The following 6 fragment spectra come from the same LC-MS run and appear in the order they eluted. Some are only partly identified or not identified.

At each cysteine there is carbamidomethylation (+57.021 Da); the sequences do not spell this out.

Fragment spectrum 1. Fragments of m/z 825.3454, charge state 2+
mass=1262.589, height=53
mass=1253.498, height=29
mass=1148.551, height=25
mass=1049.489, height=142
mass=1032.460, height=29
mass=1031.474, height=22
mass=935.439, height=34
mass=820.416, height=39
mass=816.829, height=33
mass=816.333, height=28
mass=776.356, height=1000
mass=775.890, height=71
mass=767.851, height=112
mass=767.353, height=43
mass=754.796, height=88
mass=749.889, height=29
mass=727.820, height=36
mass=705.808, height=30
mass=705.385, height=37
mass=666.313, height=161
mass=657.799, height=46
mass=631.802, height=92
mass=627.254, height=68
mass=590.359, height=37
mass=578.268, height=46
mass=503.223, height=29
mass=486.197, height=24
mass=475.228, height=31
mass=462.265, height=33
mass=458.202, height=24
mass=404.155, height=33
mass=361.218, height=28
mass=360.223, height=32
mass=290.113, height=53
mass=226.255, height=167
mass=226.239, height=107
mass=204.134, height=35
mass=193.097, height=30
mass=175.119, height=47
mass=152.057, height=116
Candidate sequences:
* GYS(ph)NVNDDDKTSVR	99%
Calculated monoisotopic mass: 1648.6730 Da
Precursor neutral mass: 1648.676 Da
Residues the ladder does not order: G1-S3, S12-V13
Identified fragments: prec-98(2+) (776.356); y12-98(2+) (666.313); y9 (1049.489); y11(2+) (631.802); b3-98 (290.113); y11 (1262.589); y1 (175.119); y7 (820.416); y5 (590.359); y6 (705.385); y8 (935.439); y4 (462.265); prec-17(2+) (816.829); b4-98 (404.155); a2 (193.097); y9-17 (1032.460); b5-98 (503.223); prec-18(2+) (816.333); y3 (361.218); y10 (1148.551); y9-18 (1031.474)

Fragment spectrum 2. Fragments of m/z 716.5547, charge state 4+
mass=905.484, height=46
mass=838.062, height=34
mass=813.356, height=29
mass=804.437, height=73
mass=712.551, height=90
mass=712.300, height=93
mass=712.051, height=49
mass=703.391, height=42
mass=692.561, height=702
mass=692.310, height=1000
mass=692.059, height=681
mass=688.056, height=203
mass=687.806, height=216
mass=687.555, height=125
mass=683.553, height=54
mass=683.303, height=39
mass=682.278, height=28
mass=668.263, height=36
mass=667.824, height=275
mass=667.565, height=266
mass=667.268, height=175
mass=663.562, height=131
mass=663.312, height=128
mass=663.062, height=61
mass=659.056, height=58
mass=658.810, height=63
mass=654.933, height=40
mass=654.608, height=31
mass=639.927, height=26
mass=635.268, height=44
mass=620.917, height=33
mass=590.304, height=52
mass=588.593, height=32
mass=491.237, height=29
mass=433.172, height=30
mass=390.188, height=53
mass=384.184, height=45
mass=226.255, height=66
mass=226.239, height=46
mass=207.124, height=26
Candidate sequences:
* NS(ph)S(ph)KDDADRETLEAEHTTLVTPHH	35%
* NS(ph)SKDDADRET(ph)LEAEHTTLVTPHH	30%
* NSS(ph)KDDADRET(ph)LEAEHTTLVTPHH	20%
The doubt is over which residue is modified.
Protein: (thale cress) hypothetical protein (At2g14045, A0A654ESQ2)
Precursor neutral mass: 2862.190 Da
Identified fragments (top candidate): prec-98(4+) isotope (692.310); prec-98(4+) 2nd isotope (692.561); prec-98(4+) (692.059); prec-17(4+) (712.300); prec-17(4+) isotope (712.551); y7 (804.437); y3 (390.188); y5 (590.304); prec-18(4+) (712.051); y8 (905.484); y6 (703.391); y4 (491.237)

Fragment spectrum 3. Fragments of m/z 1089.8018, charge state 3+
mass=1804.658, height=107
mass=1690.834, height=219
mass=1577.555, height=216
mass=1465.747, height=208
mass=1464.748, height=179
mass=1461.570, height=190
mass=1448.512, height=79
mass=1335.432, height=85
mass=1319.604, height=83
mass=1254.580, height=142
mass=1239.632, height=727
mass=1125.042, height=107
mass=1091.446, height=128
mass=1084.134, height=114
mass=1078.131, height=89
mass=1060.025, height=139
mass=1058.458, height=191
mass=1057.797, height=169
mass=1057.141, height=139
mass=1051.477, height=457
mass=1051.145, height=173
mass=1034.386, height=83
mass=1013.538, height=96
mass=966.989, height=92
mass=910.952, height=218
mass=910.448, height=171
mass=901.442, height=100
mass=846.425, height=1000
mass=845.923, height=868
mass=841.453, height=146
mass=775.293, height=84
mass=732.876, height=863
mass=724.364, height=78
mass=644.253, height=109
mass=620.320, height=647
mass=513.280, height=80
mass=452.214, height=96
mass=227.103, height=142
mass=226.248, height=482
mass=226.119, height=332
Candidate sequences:
* S(ph)STTSSEMEEGELEPEPQPETASGLAHQTK	40%
* SSTTS(ph)SEMEEGELEPEPQPETASGLAHQTK	15%
* SS(ph)TTSSEMEEGELEPEPQPETASGLAHQTK	15%
* SSTT(ph)SSEMEEGELEPEPQPETASGLAHQTK	10%
The doubt is over which residue is modified.
Precursor neutral mass: 3266.384 Da
Identified fragments (top candidate): y16(2+) isotope (846.425); y16(2+) (845.923); y14(2+) (732.876); y12 (1239.632); y12(2+) (620.320); int(PQ) (226.119); y16 (1690.834); y17(2+) isotope (910.952); b14 (1577.555); y14 isotope (1465.747); y14 (1464.748); y17(2+) (910.448); y8 (841.453); int(EP) (227.103); y23(2+) (1254.580); prec-98(3+) (1057.141); y20(2+) (1060.025); prec-17(3+) (1084.134); y17-18(2+) (901.442); int(PEPQ) (452.214); y10 (1013.538); y18(2+) (966.989); b12 (1335.432); y4 (513.280); b13 (1448.512); y14-17(2+) (724.364)

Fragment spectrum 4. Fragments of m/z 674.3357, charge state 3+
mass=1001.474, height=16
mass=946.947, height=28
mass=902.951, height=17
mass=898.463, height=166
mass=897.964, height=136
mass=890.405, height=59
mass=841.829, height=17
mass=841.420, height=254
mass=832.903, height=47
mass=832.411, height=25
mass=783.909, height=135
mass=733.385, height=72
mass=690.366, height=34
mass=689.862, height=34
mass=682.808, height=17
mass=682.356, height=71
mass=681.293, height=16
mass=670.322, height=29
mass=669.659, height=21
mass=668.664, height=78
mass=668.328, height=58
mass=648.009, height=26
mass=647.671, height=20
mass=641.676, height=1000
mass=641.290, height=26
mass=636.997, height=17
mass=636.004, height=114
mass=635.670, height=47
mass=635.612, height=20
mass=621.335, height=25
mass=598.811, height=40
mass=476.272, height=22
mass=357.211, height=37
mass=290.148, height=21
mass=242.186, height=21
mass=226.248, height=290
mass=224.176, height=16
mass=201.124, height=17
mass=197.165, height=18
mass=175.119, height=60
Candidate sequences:
* KLDTSLS(ph)MNLRPPPSER	85%
* KLDTS(ph)LSMNLRPPPSER	15%
The doubt is over which residue is modified.
Calculated monoisotopic mass: 2019.9813 Da
Precursor neutral mass: 2019.985 Da
Residues the ladder does not order: T4-S7, M8-N9, L10-R11, P12-E16
Identified fragments (top candidate): prec-98(3+) (641.676); y15-98(2+) (841.420); y16-98(2+) isotope (898.463); y16-98(2+) (897.964); y14-98(2+) (783.909); prec-17(3+) (668.664); y13-98(2+) (733.385); y6 (682.356); y1 (175.119); y15(2+) (890.405); prec-18(3+) (668.328); y14(2+) (832.903); y10(2+) (598.811); b3 (357.211); y12-98(2+) isotope (690.366); y12-98(2+) (689.862); b11(2+) (670.322); y16(2+) (946.947); b11-98(2+) (621.335); y8(2+) (476.272); b2 (242.186); int(SL) (201.124); b2-18 (224.176)

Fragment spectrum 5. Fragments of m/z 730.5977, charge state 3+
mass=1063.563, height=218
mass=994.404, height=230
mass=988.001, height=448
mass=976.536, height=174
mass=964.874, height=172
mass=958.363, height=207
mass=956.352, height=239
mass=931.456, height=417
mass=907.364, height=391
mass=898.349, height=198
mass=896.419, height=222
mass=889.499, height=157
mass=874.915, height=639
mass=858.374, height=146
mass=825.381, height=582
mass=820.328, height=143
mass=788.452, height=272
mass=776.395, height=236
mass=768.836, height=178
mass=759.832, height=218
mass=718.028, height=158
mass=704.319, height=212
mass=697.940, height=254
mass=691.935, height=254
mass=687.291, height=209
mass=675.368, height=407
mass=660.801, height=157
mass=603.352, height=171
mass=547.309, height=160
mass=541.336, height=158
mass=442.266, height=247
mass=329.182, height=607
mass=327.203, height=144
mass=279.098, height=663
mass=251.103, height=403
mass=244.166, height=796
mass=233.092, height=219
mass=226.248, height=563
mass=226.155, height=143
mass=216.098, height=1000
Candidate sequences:
* YDSSS(ph)VGS(ph)HGDMDDFSVPK	40%
* YDSSS(ph)VGSHGDMDDFS(ph)VPK	40%
The doubt is over which residue is modified.
Precursor neutral mass: 2188.771 Da
Identified fragments (top candidate): y2 (244.166); b2 (279.098); a2 (251.103); y17-98(2+) (907.364); prec-98(3+) (697.940); y17(2+) (956.352); y13-98(2+) (687.291); y18-98(2+) (964.874); y15-98(2+) (820.328); y2-18 (226.155)
Probable co-eluting peptide: LKDFVSAM(ox)ESSSTIQSEIAK, charge 3, m/z 729.70; its peaks: y5 (547.309); b5 (603.352); y6 (675.368); y7 (788.452); y8 (889.499); y9 (976.536); y10 (1063.563)

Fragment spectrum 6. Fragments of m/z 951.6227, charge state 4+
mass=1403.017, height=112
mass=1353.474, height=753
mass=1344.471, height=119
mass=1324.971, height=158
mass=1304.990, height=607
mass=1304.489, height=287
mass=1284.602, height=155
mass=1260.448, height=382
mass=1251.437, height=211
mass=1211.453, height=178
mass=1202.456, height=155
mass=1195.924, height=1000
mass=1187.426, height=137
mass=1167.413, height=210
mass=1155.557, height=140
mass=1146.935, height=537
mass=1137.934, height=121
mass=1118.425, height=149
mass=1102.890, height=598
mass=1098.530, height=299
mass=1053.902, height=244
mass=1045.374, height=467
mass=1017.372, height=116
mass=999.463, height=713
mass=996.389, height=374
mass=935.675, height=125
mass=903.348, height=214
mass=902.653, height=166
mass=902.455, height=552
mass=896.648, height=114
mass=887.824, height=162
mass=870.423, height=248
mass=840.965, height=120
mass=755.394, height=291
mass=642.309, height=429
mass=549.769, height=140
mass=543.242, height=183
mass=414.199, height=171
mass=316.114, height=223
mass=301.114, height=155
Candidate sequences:
* LEQGDVLDEVGEEGEDGEEEEEEDRQEESS(ph)DGR	45%
* LEQGDVLDEVGEEGEDGEEEEEEDRQEES(ph)SDGR	40%
The doubt is over which residue is modified.
Precursor neutral mass: 3802.462 Da
Identified fragments (top candidate): y20(2+) (1195.924); y23(2+) (1353.474); b9 (999.463); y23-98(2+) isotope (1304.990); y18(2+) (1102.890); y20-98(2+) (1146.935); y17(2+) (1045.374); b6 (642.309); y21(2+) (1260.448); y17-98(2+) (996.389); b10 (1098.530); b7 (755.394); y23-98(2+) (1304.489); b8 (870.423); y18-98(2+) (1053.902); int(GEE) (316.114); y21-18(2+) (1251.437); y19(2+) (1167.413); b5 (543.242); y21-98(2+) (1211.453); y23(3+) (902.653); y14(2+) (887.824); y22(2+) (1324.971); b12 (1284.602); int(QGD) (301.114); y19-98(2+) (1118.425); b11 (1155.557); y24(3+) (935.675); y23-18(2+) (1344.471); y24(2+) (1403.017)

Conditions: Sample source (organism): Arabidopsis thaliana. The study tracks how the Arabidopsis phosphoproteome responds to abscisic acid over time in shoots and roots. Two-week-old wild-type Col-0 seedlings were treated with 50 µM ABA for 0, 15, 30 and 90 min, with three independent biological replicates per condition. Conditions of this sample: strain: Col-0; genotype: wild type; material: root; treatment: abscisic acid (ABA); dose: 50 µM; time: 0 min; extract: phosphopeptide enrichment (HAMMOC). The digestion used trypsin. Spectra were acquired by HCD fragmentation; the instrument was Q Exactive.